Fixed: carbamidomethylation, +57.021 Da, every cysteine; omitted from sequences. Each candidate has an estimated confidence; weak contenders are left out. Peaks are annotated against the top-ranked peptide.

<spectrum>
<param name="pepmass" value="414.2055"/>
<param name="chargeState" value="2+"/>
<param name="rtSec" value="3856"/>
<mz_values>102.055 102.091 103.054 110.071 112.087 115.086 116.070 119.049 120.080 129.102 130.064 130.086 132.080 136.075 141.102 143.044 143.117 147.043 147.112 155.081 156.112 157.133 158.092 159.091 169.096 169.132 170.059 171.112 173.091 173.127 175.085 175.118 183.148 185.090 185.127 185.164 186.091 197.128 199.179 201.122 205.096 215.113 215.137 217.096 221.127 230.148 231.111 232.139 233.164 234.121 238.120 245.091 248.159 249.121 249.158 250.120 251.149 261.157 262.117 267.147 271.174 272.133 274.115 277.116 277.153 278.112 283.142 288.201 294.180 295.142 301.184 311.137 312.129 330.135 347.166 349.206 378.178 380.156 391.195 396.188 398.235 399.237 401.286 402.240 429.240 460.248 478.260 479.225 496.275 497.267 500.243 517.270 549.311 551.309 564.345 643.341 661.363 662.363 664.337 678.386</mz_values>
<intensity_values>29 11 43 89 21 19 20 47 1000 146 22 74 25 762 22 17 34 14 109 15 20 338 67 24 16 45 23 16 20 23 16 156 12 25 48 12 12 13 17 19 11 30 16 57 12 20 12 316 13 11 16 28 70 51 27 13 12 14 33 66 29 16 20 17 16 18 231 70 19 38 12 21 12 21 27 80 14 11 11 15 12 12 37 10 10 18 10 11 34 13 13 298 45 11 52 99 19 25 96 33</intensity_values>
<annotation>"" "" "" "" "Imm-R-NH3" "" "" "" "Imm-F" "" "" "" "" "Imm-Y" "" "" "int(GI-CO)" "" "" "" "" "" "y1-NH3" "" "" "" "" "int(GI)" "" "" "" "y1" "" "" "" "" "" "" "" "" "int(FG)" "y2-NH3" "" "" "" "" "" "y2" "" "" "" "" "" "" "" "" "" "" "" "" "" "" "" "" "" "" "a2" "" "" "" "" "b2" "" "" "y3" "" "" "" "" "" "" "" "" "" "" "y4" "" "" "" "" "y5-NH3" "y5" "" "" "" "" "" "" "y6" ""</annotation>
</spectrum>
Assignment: YFGIDGR (prob. 99%)
Modifications: none
Monoisotopic mass: 826.3974 Da
Explained intensity: 53%
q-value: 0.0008
Order not shown by the fragments: none

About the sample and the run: The enzyme used for digestion was trypsin. Spectra were acquired by HCD fragmentation; the instrument was Q Exactive.